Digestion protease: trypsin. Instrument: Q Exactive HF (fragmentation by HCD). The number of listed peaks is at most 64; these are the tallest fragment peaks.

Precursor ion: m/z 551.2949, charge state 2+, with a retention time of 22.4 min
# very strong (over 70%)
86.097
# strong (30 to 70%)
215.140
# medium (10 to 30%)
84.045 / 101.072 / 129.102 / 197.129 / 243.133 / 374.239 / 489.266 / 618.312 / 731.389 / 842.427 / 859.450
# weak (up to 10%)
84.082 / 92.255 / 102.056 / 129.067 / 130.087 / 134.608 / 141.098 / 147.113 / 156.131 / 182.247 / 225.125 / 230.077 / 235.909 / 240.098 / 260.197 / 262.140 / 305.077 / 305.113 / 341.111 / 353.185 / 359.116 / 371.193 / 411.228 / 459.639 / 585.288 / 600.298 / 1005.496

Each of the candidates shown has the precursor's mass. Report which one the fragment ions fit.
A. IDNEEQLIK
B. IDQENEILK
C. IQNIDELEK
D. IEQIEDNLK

Candidate D: IEQIEDNLK.

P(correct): 99%
Ions assigned: {"y1": 147.11, "y2": 260.20, "y3": 374.24, "y4": 489.27, "y5": 618.31, "y6": 731.39, "y7": 859.45, "b2": 243.13, "b3": 371.19, "y1-H2O": 129.10, "y1-NH3": 130.09, "y5-H2O": 600.30, "y7-NH3": 842.43, "b2-H2O": 225.13, "b3-H2O": 353.19, "a2": 215.14, "internal DN": 230.08, "internal EDN-H2O": 341.11, "internal EDN": 359.12, "E-H2O immonium": 84.05, "K-NH3 immonium": 84.08, "L/I immonium": 86.10, "Q immonium": 101.07, "E immonium": 102.06}